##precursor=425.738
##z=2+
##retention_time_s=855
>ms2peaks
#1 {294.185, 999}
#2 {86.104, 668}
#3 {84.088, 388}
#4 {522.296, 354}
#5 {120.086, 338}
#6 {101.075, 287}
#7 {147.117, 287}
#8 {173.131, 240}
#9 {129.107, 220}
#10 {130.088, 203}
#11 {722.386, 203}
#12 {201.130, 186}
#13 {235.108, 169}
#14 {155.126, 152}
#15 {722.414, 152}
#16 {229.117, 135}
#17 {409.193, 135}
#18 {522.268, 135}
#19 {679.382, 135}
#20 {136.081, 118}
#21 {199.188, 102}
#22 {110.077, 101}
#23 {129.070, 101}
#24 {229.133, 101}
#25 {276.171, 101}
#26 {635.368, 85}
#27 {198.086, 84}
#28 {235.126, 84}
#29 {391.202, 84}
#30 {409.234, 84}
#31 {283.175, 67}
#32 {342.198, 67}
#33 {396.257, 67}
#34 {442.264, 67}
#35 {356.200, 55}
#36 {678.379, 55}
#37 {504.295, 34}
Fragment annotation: y1 +K (147.117), y2 +F (294.185), y3 +D (409.193), y4 +I (522.296), y5 +I (635.368), y6 +S (722.414), b2 +GA (129.070), b5 +SII (442.264), y1-H2O (129.107), y1-NH3 (130.088), y2-H2O (276.171), y3-H2O (391.202), y4-H2O (504.295), b3-H2O (198.086), a2 (101.075), internal ID (229.117)
Assignment: GASIIDFK
Assignment confidence: 99%
Modified residues: none | Formula: C39H63N9O12 | Backbone bonds with an ion: 6 of 7 | Neutral mass: 849.461 Da | Order not fixed by the main ion series: G1-A2

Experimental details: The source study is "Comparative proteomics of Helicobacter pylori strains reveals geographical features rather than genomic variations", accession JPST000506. Experimental condition: organism: Helicobacter pylori. For digestion, trypsin was used.